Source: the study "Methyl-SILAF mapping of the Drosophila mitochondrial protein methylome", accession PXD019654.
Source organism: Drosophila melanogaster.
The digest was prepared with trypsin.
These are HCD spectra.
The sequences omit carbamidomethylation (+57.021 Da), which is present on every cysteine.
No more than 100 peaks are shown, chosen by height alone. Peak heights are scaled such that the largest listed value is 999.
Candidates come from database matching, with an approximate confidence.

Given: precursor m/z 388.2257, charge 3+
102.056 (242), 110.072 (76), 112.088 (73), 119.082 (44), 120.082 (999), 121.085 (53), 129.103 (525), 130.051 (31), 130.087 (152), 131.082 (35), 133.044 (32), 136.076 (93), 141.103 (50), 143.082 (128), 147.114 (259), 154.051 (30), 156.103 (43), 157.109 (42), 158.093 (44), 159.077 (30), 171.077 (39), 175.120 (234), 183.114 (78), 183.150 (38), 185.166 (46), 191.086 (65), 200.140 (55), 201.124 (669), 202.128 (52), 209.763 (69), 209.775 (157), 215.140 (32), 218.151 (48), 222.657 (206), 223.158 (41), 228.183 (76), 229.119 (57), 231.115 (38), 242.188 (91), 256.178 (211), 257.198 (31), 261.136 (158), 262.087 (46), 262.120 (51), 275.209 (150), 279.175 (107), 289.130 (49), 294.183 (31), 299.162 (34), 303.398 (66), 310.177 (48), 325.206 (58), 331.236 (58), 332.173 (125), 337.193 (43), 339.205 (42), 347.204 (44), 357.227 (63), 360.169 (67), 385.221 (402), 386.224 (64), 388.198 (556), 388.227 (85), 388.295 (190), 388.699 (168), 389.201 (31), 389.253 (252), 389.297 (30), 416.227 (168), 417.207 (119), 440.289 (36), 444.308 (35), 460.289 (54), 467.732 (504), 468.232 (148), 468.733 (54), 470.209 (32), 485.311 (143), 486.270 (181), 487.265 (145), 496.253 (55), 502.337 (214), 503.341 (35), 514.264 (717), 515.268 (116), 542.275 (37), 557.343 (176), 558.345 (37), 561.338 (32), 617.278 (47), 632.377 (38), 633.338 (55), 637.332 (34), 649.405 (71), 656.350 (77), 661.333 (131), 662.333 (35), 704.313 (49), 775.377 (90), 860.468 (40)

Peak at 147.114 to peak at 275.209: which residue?
gap=128.095; residue=lysine (K); residue mass=128.095

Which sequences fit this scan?
RVEEFNLKK
Reliability: 99%

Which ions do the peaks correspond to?
147.114 -> y1, 275.209 -> y2, 502.337 -> y4, 649.405 -> y5, 325.206 -> y5^2+, 256.178 -> b2, 385.221 -> b3, 514.264 -> b4, 661.333 -> b5, 775.377 -> b6, 129.103 -> y1-H2O, 130.087 -> y1-NH3, 257.198 -> y2-H2O, 485.311 -> y4-NH3, 632.377 -> y5-NH3, 496.253 -> b4-H2O, 228.183 -> a2, 357.227 -> a3, 486.270 -> a4, 633.338 -> a5, 388.227 -> precursor^3+, 102.056 -> E immonium, 112.088 -> R-NH3 immonium, 120.082 -> F immonium, 121.085 -> F immonium isotope, 386.224 -> b3 isotope, 503.341 -> y4 isotope, 515.268 -> b4 isotope, 662.333 -> b5 isotope

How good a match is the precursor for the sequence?
The mass error is +4.0 ppm, as the calculated m/z is 388.2241.

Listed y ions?
y1, y2, y4 and y5.